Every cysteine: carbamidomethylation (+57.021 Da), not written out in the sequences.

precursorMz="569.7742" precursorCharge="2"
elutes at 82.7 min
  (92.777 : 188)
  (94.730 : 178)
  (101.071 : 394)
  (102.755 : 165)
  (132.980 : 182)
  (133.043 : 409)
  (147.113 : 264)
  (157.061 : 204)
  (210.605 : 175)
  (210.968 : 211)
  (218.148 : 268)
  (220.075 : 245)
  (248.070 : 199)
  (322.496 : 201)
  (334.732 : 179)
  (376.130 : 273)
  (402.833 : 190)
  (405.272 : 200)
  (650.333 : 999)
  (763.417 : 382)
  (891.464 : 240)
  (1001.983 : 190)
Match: CSQITTTEAK (prob. 0.80); else CSQTTITEAK (prob. 0.20)
Measured neutral mass: 1137.534 Da
Marked peaks, taking the likeliest candidate:
147.11  y_1
218.15  y_2
650.33  y_6
763.42  y_7
891.46  y_8
248.07  b_2
376.13  b_3
133.04  a_1
220.08  a_2
101.07  immonium Q

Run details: The sample analysed here came from Stylophora pistillata. Sample conditions: material: skeleton organic matrix; extract: water-insoluble organic matrix (ISOM). The protein sample was treated with trypsin for digestion. Analysis was carried out on Orbitrap Fusion Lumos.